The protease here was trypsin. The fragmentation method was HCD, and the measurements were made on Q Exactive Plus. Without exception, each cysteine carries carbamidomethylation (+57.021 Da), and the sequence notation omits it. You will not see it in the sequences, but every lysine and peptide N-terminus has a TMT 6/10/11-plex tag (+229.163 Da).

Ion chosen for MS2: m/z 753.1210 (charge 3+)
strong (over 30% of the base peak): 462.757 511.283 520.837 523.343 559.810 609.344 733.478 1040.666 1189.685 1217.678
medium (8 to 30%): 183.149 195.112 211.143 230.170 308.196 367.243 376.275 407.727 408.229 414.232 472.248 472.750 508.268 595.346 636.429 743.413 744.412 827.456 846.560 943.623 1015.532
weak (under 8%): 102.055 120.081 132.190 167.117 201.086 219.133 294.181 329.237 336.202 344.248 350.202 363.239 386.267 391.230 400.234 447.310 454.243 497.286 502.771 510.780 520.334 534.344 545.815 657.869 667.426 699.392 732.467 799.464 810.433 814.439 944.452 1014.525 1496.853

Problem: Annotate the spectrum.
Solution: 376.275 [y1], 523.343 [y2], 636.429 [y3], 733.478 [y4], 367.243 [y4++], 846.560 [y5], 943.623 [y6], 1040.666 [y7], 520.837 [y7++], 667.426 [y10++], 386.267 [b1], 699.392 [b4], 350.202 [b4++], 827.456 [b5], 414.232 [b5++], 462.757 [b6++], 511.283 [b7++], 559.810 [b8++], 1217.678 [b9], 609.344 [b9++], 657.869 [b10++], 810.433 [b5-NH3], 454.243 [b6-NH3++], 502.771 [b7-NH3++], 799.464 [a5], 1189.685 [a9], 167.117 [int PP-CO], 183.149 [int PL-CO], 195.112 [int PP], 211.143 [int PL], 294.181 [int PPV], 308.196 [int PPL], 391.230 [int PPPV], 102.055 [imm. E], 120.081 [imm. F], 230.170 [tag ion]

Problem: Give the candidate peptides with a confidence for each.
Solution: RPSEQPPPVPPLPLFK (confidence 99%)

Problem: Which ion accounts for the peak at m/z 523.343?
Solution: The peak at m/z 523.343 is y2: the last 2 residues (FK), charge 1+.

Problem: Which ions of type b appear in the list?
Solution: b1, b4, b5, b6, b7, b8, b9 and b10.